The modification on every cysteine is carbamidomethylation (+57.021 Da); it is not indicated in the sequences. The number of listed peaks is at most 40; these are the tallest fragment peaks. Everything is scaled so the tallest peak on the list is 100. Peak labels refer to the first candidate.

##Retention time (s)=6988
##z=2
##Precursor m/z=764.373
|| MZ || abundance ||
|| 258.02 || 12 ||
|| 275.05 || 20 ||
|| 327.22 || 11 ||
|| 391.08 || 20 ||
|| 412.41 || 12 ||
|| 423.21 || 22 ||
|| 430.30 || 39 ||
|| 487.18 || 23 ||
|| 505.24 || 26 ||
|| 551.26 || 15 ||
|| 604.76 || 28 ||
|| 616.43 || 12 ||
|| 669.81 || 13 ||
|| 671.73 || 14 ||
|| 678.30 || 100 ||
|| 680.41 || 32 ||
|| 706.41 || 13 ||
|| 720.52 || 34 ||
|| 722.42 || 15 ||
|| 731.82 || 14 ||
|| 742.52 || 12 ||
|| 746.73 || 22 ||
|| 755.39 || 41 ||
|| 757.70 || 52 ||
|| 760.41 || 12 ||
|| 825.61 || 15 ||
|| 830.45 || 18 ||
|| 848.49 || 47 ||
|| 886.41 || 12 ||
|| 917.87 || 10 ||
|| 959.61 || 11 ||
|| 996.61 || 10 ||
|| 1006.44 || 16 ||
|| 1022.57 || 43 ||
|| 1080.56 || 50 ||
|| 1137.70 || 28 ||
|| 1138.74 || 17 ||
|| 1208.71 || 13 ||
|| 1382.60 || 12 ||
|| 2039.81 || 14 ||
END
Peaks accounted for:
423.21 → y3
551.26 → y4
680.41 → y5
1080.56 → y9
1137.70 → y10
1208.71 → y11
604.76 → y11++
678.30 → y12++
391.08 → b4
505.24 → b6
848.49 → b9
1006.44 → y8-NH3
430.30 → b5-H2O
487.18 → b6-H2O
830.45 → b9-H2O
959.61 → b10-H2O
755.39 → precursor-H2O++
1138.74 → y10 M+1
Ranking:
1) TAFAGGPFVEQFEK (99%)
PTMs: none | Chemical formula: C72H102N16O21 | Backbone bonds with an ion: 8 of 13 | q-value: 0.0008 | Protein: DegT/DnrJ/EryC1/StrS aminotransferase domain-containing protein (dnm_060660, A0A975BQX5) | Residues: 30-43 | Order not fixed by the main ion series: T1-A2, P7-V9, F12-K14

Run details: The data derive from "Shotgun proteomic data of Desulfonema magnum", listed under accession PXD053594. The sample derives from Desulfonema magnum str. Montpellier. The sample: material: cells; medium: benzoate; extract: whole-cell lysate, in-solution tryptic digest (shotgun). Protease: trypsin. Recorded on Bruker Daltonics amaZon series. MS2 resolution: low (0.5 m/z tolerance).